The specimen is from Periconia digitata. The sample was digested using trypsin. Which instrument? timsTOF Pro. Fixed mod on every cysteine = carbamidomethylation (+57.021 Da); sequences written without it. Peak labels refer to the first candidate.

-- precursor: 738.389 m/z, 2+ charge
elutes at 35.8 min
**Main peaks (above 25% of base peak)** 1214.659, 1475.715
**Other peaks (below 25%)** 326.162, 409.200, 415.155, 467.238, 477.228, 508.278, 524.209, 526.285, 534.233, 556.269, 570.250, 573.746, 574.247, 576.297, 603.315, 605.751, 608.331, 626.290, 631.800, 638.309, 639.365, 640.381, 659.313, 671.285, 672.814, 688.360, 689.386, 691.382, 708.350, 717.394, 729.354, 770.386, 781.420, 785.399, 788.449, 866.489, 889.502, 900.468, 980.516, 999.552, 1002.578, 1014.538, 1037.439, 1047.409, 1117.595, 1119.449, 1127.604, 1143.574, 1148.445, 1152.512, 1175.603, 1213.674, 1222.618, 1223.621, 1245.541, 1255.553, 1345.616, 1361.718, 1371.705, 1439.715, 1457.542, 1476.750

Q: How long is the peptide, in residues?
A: Residues: 13.

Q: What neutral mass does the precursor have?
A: In daltons, 1474.763, from (m/z − 1.00728) × 2.

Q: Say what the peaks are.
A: [(477.228, "y4"), (576.297, "y5"), (689.386, "y6"), (788.449, "y7"), (889.502, "y8"), (1002.578, "y9"), (1117.595, "y10"), (1214.659, "y11"), (1361.718, "y12"), (900.468, "b8"), (999.552, "b9"), (1127.604, "b10"), (570.250, "b5-NH3"), (526.285, "int PDITV"), (639.365, "int PDITVI")]

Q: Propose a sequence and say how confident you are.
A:
- NFPDITVIVQDSK (near certain)